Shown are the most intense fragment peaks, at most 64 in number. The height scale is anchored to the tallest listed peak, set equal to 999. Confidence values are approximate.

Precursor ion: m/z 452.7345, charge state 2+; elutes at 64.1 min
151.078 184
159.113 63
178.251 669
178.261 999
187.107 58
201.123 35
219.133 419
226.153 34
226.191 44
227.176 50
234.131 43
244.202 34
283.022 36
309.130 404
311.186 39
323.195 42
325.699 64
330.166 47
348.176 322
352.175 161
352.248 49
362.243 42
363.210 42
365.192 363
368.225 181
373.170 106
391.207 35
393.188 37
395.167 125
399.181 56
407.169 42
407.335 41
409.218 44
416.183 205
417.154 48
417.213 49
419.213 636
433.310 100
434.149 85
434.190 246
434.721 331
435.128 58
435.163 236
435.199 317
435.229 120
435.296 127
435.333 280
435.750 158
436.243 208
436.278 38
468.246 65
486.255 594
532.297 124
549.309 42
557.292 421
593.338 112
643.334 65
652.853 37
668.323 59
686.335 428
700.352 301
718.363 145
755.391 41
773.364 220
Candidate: SVADLAESI, confident, 99%
Modified residues: none
Calculated monoisotopic mass: 903.4549 Da
Organism: Homo sapiens
Observed mass: 903.454 Da
Order taken from the database: S1-V2, A3-D4
Peak annotations:
419.213 → y4
486.255 → b5
686.335 → b7
557.292 → b6
219.133 → y2
348.176 → y3
700.352 → y7-H2O
773.364 → b8
718.363 → y7
532.297 → y5
373.170 → b4
468.246 → b5-H2O
159.113 → a2
668.323 → b7-H2O
187.107 → b2
330.166 → y3-H2O
201.123 → y2-H2O

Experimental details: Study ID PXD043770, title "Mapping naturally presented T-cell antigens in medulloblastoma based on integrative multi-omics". Biological source: Homo sapiens. Recorded for this sample: material: brain tumor tissue; clinical group: medulloblastoma; extract: HLA class I immunoprecipitation (W6/32). Take into account that no protease digestion was applied to these peptides. Precursors were fragmented using CID; instrument: Orbitrap Fusion Lumos.